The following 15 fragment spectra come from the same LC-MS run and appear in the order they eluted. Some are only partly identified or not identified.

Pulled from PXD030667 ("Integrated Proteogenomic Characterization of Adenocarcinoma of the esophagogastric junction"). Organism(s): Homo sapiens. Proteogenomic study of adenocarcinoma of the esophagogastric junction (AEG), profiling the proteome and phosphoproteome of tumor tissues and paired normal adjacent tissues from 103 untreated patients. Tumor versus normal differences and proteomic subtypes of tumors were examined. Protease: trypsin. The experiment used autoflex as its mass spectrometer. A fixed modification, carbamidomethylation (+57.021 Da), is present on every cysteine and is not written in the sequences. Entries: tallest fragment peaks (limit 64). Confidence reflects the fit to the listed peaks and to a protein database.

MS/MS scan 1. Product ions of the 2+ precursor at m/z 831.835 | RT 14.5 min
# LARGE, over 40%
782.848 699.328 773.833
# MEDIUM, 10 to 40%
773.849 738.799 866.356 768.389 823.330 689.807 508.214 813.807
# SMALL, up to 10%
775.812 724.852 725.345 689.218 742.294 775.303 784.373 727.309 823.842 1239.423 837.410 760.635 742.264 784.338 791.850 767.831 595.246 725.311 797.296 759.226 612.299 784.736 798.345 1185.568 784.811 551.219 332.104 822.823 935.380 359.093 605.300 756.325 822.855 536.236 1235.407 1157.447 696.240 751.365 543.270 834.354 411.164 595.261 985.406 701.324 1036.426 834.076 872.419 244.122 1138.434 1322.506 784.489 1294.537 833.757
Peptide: GEIKDSS[Phospho]PSSSPS[Phospho]PK
Match confidence: 0.75
Also possible: GEIKDS[Phospho]SPSSSPS[Phospho]PK, probability 0.20
Source protein: Rab11 family-interacting protein 1 (RAB11FIP1, Q6WKZ4) | Residues: 333-347 | Protein's organism: Homo sapiens
Annotation (first sequence): y3 at 411.16; y4 at 508.21; b5 at 543.27; y5 at 595.25; b6-H2O at 612.30; y13-H3PO4++ at 689.81; b7-H3PO4 at 699.33; y13++ at 738.80; y8-H3PO4 at 768.39; parent-H3PO4++ at 782.85; b7 at 797.30; parent-H2O++ at 822.82; parent-NH3++ at 823.33; y8 at 866.36; y9-H3PO4 at 935.38; b11-NH3 at 1138.43; y11 at 1235.41

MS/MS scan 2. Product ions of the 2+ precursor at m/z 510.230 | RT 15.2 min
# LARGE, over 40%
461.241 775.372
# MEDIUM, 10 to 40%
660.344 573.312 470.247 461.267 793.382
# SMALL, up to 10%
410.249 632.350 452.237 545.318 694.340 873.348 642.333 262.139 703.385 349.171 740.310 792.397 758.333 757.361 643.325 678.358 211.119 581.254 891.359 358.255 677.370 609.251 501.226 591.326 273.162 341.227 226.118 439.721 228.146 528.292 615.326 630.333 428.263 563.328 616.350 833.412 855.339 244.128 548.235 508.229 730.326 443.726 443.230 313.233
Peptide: ARLS[Phospho]YSDK
Match confidence: 0.95
Source protein: Protein kinase C delta type (PRKCD, Q05655) | Residues: 642-649 | Protein's organism: Homo sapiens | Order taken from the database: A1-R2
Annotation: b2-NH3 at 211.12; b2 at 228.15; y2-H2O at 244.13; y2 at 262.14; a3 at 313.23; b3 at 341.23; y3 at 349.17; b4-H3PO4 at 410.25; parent-H3PO4++ at 461.24; parent-H2O++ at 501.23; b4 at 508.23; b5-H3PO4 at 573.31; y5-H3PO4 at 581.25; b6-H3PO4 at 660.34; y6-H3PO4 at 694.34; b6-H2O at 740.31; b7-H3PO4 at 775.37; b7-H2O at 855.34; b7 at 873.35

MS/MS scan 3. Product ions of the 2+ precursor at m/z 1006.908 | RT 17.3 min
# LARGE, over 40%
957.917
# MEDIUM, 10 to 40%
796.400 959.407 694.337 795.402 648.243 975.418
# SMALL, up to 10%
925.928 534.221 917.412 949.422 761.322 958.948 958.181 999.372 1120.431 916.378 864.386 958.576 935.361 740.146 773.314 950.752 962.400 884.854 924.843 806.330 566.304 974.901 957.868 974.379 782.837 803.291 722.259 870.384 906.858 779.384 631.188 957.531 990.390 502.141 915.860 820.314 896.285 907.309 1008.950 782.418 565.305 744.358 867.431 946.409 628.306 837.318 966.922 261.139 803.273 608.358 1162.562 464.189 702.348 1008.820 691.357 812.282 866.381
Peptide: LKEGHETPM[Oxidation]DIDSDDS[Phospho]K
Match confidence: 0.50
Also possible: LKEGHETPM[Oxidation]DIDS[Phospho]DDSK, probability 0.40
Source protein: E3 ubiquitin-protein ligase DTX3L (DTX3L, Q8TDB6) | Residues: 520-536 | Protein's organism: Homo sapiens
Annotation (first sequence): b5 at 565.31; y5 at 631.19; y6-H3PO4 at 648.24; y7-H3PO4 at 761.32; b7 at 795.40; y15-H3PO4++ at 837.32; b16-H3PO4++ at 884.85; b16-H2O++ at 924.84; parent-H3PO4++ at 957.92; y10-H3PO4 at 1120.43

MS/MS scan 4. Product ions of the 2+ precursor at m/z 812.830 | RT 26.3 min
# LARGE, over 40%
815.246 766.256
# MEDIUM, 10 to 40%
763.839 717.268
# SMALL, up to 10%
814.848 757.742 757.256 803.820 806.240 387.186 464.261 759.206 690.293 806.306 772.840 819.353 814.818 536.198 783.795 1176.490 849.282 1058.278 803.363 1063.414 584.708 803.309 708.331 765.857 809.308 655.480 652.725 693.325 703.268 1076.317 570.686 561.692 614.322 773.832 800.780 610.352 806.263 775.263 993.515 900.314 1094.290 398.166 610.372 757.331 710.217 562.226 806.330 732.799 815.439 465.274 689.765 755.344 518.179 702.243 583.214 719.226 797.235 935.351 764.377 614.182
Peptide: [Gln->pyro-Glu]-QRT[Phospho]LEDEEEQER
Match confidence: 0.90
Source protein: Ladinin-1 (LAD1, O00515) | Residues: 17-28 | Protein's organism: Homo sapiens | Order taken from the database: Q1-T3, E5-D6, E8-R12
Annotation: b4-H3PO4 at 464.26; b10-NH3++ at 652.73; y5 at 690.29; b6-H3PO4 at 708.33; b11-NH3++ at 717.27; parent-H3PO4++ at 763.84; parent-H2O++ at 803.82; b6 at 806.31; y6 at 819.35; b7 at 935.35; y8 at 1063.41; y9 at 1176.49

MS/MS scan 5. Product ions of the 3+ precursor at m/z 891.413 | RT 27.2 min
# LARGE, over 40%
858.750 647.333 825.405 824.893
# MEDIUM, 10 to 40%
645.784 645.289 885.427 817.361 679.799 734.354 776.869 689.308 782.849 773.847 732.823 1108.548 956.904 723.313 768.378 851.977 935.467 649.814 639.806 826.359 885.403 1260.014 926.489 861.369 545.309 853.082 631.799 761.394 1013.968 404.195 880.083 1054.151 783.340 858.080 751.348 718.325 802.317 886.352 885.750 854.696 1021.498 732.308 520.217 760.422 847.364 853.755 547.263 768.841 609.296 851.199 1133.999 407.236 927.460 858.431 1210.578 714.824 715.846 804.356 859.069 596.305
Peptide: GVHIHQAGGS[Phospho]PPASSTSSSSLTNDVAK
Match confidence: 0.90
Source protein: Regulatory-associated protein of mTOR (RPTOR, Q8N122) | Residues: 868-894 | Protein's organism: Homo sapiens | Order taken from the database: G1-I4, H5-S10, P11-A13, T22-K27
Annotation: b4 at 407.24; b13-H3PO4++ at 596.31; y13-H2O++ at 639.81; b13++ at 645.29; y6 at 647.33; b14-H2O++ at 679.80; b15-H2O++ at 723.31; b15++ at 732.31; y7 at 760.42; b16-H2O++ at 773.85; b16++ at 782.85; b17-H2O++ at 817.36; y17++ at 824.89; b17++ at 826.36; parent-H3PO4+++ at 858.75; b18-NH3++ at 861.37; parent-H2O+++ at 885.40; parent-NH3+++ at 885.75; b20++ at 956.90; y10 at 1021.50; y11 at 1108.55

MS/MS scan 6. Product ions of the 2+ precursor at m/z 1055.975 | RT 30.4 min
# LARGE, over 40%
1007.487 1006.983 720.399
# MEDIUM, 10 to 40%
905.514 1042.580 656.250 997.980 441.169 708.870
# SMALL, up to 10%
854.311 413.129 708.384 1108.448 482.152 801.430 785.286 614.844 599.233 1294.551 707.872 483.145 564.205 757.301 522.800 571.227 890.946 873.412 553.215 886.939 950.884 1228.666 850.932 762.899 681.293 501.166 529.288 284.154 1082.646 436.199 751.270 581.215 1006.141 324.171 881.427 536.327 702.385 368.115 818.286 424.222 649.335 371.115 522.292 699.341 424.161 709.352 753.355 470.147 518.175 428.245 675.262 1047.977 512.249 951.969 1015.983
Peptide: [Acetyl]-S[Phospho]EGDSVGESVHGKPSVVYR
Match confidence: 0.95
Source protein: Protein RER1 (RER1, O15258) | Residues: 2-20 | Protein's organism: Homo sapiens | Order taken from the database: S1-E2, G3-V6, G7-E8, S9-V10, G12-K13, P14-S15, V16-R19
Annotation: b4-H3PO4 at 413.13; y4 at 536.33; b6-H3PO4 at 599.23; y11++ at 614.84; b7-H3PO4 at 656.25; y6-H2O at 702.39; y13++ at 707.87; y6 at 720.40; b8-H3PO4 at 785.29; y17++ at 886.94; y8 at 905.51; parent-H3PO4++ at 1006.98; parent-H3PO4++ M+1 at 1007.49; y9 at 1042.58; b11-H3PO4 at 1108.45; y11 at 1228.67

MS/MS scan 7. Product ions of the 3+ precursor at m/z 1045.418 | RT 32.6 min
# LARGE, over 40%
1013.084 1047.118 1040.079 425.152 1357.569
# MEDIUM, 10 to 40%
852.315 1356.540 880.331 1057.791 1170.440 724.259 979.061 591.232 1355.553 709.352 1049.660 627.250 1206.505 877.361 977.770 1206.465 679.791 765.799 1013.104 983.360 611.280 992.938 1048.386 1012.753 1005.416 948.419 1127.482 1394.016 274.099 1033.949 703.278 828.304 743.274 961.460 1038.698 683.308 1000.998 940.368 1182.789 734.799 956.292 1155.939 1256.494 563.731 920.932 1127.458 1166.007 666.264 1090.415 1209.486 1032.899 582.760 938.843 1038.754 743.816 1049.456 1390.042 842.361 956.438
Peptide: RTS[Phospho]PSDGAMANYESTEVMGDGESAHDSPR
Match confidence: 0.80
Also possible: RTSPS[Phospho]DGAMANYESTEVMGDGESAHDSPR, probability 0.10; RT[Phospho]SPSDGAMANYESTEVMGDGESAHDSPR, probability 0.10
Annotation (first sequence): b3 at 425.15; b5-H2O at 591.23; y5 at 611.28; b12++ at 666.26; b7-H3PO4 at 683.31; b6 at 724.26; y14-H2O++ at 734.80; y14++ at 743.82; b8 at 852.32; b16-H2O++ at 880.33; b10-H3PO4 at 956.44; b9 at 983.36; parent-H3PO4+++ at 1012.75; b19++ at 1032.90; b20++ at 1090.42; y11 at 1127.48; y26++ at 1355.55; y13 at 1357.57; y27-H3PO4++ at 1390.04

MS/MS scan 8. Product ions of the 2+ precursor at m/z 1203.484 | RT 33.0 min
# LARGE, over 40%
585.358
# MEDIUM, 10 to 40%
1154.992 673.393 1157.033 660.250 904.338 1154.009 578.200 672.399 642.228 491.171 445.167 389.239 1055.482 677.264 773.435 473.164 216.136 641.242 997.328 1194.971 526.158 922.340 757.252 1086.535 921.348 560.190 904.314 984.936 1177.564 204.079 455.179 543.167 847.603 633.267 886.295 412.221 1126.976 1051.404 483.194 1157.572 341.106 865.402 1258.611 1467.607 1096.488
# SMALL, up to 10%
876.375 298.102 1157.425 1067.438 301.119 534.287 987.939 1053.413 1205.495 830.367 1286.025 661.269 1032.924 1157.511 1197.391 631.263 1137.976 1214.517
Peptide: SSSNDSVDEETAES[Phospho]DTSPVLEK
Match confidence: 0.95
Source protein: Protein SCAF11 (SCAF11, Q99590) | Residues: 400-421 | Protein's organism: Homo sapiens | Order taken from the database: S1-D5, D8-E9, E10-E13, S14-D15, P18-V19, L20-K22
Annotation: y3 at 389.24; b5-H2O at 473.16; b5 at 491.17; b6-H2O at 560.19; b6 at 578.20; y5 at 585.36; b7-NH3 at 660.25; y6 at 672.40; b7 at 677.26; y7 at 773.44; b9-NH3 at 904.31; b9 at 921.35; y9 at 1055.48; y10-H3PO4 at 1086.54; y11-H3PO4 at 1157.57; parent-NH3++ at 1194.97; y12-H3PO4 at 1258.61; y13-H2O at 1467.61

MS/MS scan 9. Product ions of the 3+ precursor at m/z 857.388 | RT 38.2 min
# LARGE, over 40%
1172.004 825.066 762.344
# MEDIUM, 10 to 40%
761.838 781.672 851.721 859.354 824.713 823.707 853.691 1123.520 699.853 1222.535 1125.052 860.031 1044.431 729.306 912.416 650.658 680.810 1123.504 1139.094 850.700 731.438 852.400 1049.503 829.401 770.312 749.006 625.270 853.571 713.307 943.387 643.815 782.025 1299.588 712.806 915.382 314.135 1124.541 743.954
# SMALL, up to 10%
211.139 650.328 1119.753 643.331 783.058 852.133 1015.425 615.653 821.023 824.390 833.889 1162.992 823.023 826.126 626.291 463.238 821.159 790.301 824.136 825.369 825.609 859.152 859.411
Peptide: KVPSEASFSDVHLEEGESNS[Phospho]LTK
Match confidence: 0.45
Also possible: KVPSEASFSDVHLEEGES[Phospho]NSLTK, probability 0.30; KVPSEASFSDVHLEEGESNSLT[Phospho]K, probability 0.15
Source protein: Conserved oligomeric Golgi complex subunit 3 (COG3, Q96JB2) | Residues: 508-530 | Protein's organism: Homo sapiens
Annotation (first sequence): PSE internal at 314.14; y5-NH3 at 625.27; y6 at 729.31; y13++ at 761.84; y13++ M+1 at 762.34; y21+++ at 781.67; b8-NH3 at 829.40; parent-NH3+++ at 851.72; b17-H2O++ at 912.42; y8 at 915.38; y18++ at 1015.43; y9 at 1044.43; y21-H2O++ at 1162.99; y21++ at 1172.00

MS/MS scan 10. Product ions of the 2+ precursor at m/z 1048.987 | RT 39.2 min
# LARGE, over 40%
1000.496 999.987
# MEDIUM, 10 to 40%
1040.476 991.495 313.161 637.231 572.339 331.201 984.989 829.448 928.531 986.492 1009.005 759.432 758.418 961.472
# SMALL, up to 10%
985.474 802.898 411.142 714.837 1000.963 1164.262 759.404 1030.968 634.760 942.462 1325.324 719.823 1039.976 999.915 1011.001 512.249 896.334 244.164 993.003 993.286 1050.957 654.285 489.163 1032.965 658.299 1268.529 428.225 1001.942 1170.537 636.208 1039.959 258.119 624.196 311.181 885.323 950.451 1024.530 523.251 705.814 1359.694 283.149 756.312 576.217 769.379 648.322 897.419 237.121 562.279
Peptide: RSS[Phospho]PETGTTGDVAWQISPK
Match confidence: 0.85
Also possible: RS[Phospho]SPETGTTGDVAWQISPK, probability 0.10
Source protein: Protein prune homolog 2 (PRUNE2, Q8WUY3) | Residues: 1787-1805 | Protein's organism: Homo sapiens | Order taken from the database: R1-S3, P4-E5, G7-T8, T9-D11, Q15-I16, P18-K19
Annotation (first sequence): y2 at 244.16; b3-H3PO4 at 313.16; y3 at 331.20; b3 at 411.14; WQI internal at 428.23; y5 at 572.34; b11-H2O++ at 576.22; b12++ at 634.76; b5 at 637.23; y6 at 758.42; y7 at 829.45; b8 at 896.33; y8 at 928.53; parent-H3PO4++ at 999.99; parent-H3PO4++ M+1 at 1000.50; parent-H2O++ at 1039.98; parent-NH3++ at 1040.48; b12-H3PO4 at 1170.54; b12 at 1268.53; y13 at 1359.69

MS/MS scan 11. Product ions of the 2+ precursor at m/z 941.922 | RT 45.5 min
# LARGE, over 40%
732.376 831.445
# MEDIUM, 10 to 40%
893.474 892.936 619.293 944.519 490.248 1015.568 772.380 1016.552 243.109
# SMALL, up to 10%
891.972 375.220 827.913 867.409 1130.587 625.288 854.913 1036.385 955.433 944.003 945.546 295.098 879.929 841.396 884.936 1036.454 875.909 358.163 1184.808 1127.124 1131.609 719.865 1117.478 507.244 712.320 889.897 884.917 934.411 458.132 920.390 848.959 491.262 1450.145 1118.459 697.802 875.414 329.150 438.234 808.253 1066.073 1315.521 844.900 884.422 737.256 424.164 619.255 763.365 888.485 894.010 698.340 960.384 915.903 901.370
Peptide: NQSQS[Phospho]QDALVLEDVEK
Match confidence: 0.60
Also possible: NQS[Phospho]QSQDALVLEDVEK, probability 0.40
Source protein: ATP-binding cassette sub-family C member 2 (ABCC2, Q92887) | Residues: 279-294 | Protein's organism: Homo sapiens
Annotation (first sequence): b2 at 243.11; LED internal at 358.16; y3 at 375.22; y4 at 490.25; y5 at 619.29; y6 at 732.38; y7 at 831.45; y15-H2O++ at 875.91; y15++ at 884.92; parent-H3PO4++ at 892.94; y8 at 944.52; y9 at 1015.57; y10 at 1130.59

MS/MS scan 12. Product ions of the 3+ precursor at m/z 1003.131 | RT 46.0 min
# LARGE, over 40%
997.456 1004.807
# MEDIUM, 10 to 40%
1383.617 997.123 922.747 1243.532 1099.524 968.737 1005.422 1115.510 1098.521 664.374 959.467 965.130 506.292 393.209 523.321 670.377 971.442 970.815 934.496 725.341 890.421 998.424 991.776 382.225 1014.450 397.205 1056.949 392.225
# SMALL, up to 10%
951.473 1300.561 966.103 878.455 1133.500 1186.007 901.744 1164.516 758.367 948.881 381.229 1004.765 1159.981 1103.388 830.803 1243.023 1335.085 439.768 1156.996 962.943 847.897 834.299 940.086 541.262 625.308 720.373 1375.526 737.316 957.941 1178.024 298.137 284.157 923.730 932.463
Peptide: QLPALDGSLM[Oxidation]GPES[Phospho]PPAQEEEAPVSPHK
Match confidence: 0.90
Source protein: Protein KRI1 homolog (KRI1, Q8N9T8) | Residues: 615-642 | Protein's organism: Homo sapiens | Order taken from the database: Q1-L2, A4-L5, D6-G7, S8-L9, M10-G11, P12-S14, P15-A22, P23-S25, P26-K28
Annotation: PVS internal at 284.16; EAP internal at 298.14; y3 at 381.23; b4-H2O at 392.23; b4-NH3 at 393.21; PALD internal at 397.21; b5-NH3 at 506.29; b5 at 523.32; PALDGS internal at 541.26; y6 at 664.37; y14++ at 758.37; b9-NH3 at 878.46; y26+++ at 922.75; parent-H2O+++ at 997.12; parent-NH3+++ at 997.46; y19++ at 1056.95; b11 at 1099.52; y21++ at 1157.00; y23++ at 1243.02; y25++ at 1335.09; y26++ at 1383.62

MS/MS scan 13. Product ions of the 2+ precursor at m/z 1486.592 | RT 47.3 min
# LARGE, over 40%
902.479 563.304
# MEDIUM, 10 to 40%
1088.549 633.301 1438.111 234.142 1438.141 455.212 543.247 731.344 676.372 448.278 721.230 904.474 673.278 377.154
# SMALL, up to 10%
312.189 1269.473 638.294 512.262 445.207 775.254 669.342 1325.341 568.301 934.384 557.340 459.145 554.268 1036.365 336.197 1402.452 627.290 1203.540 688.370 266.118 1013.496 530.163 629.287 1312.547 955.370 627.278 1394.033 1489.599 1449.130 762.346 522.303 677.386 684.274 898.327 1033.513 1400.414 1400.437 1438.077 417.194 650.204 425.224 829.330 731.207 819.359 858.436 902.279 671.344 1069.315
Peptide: LHGGFDS[Phospho]DCSEDGEALNGEPELDLTSK
Match confidence: 0.55
Also possible: LHGGFDSDCS[Phospho]EDGEALNGEPELDLTSK, probability 0.30
Source protein: GTP-binding protein 1 (GTPBP1, O00178) | Residues: 38-64 | Protein's organism: Homo sapiens
Annotation (first sequence): y2 at 234.14; y4 at 448.28; PELD internal at 455.21; b5 at 512.26; y5 at 563.30; PELDL internal at 568.30; b6 at 627.29; PELDLT internal at 669.34; y8 at 902.48; y9-H2O at 1013.50; y10 at 1088.55; y25-H3PO4++ at 1312.55; b12 at 1400.44

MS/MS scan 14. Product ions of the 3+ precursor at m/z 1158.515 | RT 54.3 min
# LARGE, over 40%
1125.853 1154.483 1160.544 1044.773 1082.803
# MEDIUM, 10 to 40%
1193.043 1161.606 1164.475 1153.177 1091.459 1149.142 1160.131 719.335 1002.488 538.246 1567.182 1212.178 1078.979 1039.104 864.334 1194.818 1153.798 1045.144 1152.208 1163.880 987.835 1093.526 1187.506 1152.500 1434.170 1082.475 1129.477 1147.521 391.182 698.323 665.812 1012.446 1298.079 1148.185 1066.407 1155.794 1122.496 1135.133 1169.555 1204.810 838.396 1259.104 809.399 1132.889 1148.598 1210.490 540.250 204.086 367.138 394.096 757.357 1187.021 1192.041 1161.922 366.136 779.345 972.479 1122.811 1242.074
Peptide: VELPS[Phospho]EEQVSGS[Phospho]QGPSEEKPAPLATEVFDEK
Match confidence: 0.25
Also possible: VELPS[Phospho]EEQVS[Phospho]GSQGPSEEKPAPLATEVFDEK, probability 0.25; VELPS[Phospho]EEQVSGSQGPS[Phospho]EEKPAPLATEVFDEK, probability 0.05
Annotation (first sequence): y3 at 391.18; PS[Phospho]E internal at 394.10; y4 at 538.25; b7 at 864.33; y18++ at 972.48; y28+++ at 1044.77; b20-H3PO4++ at 1078.98; y29+++ at 1082.48; y29+++ M+1 at 1082.80; b9 at 1091.46; parent-H3PO4+++ at 1125.85; y10 at 1148.60; parent-H2O+++ at 1152.50; b21-H2O++ at 1154.48; y22++ at 1192.04

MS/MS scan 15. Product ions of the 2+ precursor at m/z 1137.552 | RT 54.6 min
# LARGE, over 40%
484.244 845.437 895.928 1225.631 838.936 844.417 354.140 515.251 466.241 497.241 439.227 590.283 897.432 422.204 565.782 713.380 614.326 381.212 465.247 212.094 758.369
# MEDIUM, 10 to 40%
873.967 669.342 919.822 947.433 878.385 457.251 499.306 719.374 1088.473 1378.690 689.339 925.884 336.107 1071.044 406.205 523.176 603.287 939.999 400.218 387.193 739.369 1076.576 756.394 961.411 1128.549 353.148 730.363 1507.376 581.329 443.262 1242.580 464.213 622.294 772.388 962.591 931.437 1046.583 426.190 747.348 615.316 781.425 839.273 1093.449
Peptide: QQNLPTVTS[Phospho]PGNLMVVQPDR
Match confidence: 0.80
Also possible: QQNLPTVT[Phospho]SPGNLMVVQPDR, probability 0.10
Source protein: Phosphoinositide 3-kinase adapter protein 1 (PIK3AP1, Q6ZUJ8) | Residues: 166-185 | Protein's organism: Homo sapiens
Annotation (first sequence): b3-NH3 at 354.14; y3 at 387.19; b4-H2O at 466.24; b4 at 484.24; y4-H2O at 497.24; y4 at 515.25; y5 at 614.33; y6 at 713.38; y13++ at 747.35; b7 at 781.43; y16++ at 895.93; parent-H2O++ at 1128.55; y11 at 1225.63